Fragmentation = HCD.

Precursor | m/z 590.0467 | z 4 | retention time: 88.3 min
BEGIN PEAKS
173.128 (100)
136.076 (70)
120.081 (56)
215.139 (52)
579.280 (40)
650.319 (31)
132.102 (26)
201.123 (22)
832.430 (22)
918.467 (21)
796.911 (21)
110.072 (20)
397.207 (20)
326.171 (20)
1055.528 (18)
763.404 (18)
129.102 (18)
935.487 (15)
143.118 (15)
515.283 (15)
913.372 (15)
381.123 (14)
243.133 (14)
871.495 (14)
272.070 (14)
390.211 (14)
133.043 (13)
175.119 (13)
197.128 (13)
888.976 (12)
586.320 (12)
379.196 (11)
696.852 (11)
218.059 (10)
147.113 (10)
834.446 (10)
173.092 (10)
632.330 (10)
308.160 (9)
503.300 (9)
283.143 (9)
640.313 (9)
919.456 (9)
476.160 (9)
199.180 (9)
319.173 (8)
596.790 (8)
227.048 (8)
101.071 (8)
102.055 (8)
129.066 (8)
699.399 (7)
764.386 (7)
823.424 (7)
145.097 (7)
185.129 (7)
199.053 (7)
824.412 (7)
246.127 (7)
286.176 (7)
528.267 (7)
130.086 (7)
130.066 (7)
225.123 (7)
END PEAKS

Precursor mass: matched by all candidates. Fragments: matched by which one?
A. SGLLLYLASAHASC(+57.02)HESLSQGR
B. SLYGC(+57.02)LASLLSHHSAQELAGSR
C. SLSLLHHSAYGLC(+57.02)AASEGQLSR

It is B, SLYGC(+57.02)LASLLSHHSAQELAGSR.

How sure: 99%
Fragment assignments: {"imm Q": 101.07, "imm E": 102.06, "imm H": 110.07, "imm C(cam)": 133.04, "imm Y": 136.08, "a2": 173.13, "y1": 175.12, "b2": 201.12, "y6-NH3^2": 308.16, "y3": 319.17, "YGC(+57.02) internal": 381.12, "y4": 390.21, "y5": 503.30, "y10^2": 528.27, "y11^2": 596.79, "y6": 632.33, "y12^2": 640.31, "y13^2": 696.85, "y15^2": 796.91, "y16-H2O^2": 823.42, "y16^2": 832.43, "y17^2": 888.98, "y9": 918.47, "y10": 1055.53}